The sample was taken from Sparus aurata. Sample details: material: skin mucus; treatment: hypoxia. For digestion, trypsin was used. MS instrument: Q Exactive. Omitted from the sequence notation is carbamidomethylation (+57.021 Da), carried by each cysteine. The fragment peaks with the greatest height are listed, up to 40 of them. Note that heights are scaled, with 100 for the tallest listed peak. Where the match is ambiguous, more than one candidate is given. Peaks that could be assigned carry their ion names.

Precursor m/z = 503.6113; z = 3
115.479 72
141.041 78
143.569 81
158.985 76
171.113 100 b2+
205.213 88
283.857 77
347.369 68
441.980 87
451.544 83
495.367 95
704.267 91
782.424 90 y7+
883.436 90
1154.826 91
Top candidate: LGAVDATVHQVVSGR
Match confidence: 60%
Neutral mass: 1507.812 Da